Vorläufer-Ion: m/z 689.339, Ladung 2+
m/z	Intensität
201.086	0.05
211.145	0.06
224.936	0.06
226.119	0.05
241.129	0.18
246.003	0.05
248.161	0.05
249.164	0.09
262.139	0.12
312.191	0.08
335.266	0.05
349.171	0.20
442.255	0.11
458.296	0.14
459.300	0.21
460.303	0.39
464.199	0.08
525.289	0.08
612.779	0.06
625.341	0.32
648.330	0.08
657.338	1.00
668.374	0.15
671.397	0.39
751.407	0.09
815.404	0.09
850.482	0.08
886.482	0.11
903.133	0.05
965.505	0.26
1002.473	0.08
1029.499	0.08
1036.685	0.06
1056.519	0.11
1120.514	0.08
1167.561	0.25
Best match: TRPELAM[Oxidation]VDSDK
ID confidence: 0.99
Other candidates: none close
Theoretical neutral mass: 1376.6606 Da
Backbone bonds with an ion: 6 of 11
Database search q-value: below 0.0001
Source protein: Isocitrate dehydrogenase [NADP] (icd, Q8KFH5)
Measured neutral mass: 1376.663 Da
Fragment assignments:
mz,ion
241.129,b2-NH3
262.139,y2
349.171,y3
464.199,y4
657.338,precursor-CH4SO++
668.374,b6
751.407,b7-CH4SO
815.404,b7
850.482,b8-CH4SO
965.505,b9-CH4SO
1029.499,b9
1056.519,y10-CH4SO
1120.514,y10
1167.561,b11-CH4SO

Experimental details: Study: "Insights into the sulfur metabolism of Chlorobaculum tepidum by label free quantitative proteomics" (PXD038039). Species sampled: Chlorobaculum tepidum TLS. Recorded for this sample: material: whole cell lysate; time: 40 hours post incubation. Enzymatic digestion was performed using trypsin. Fragmented by HCD.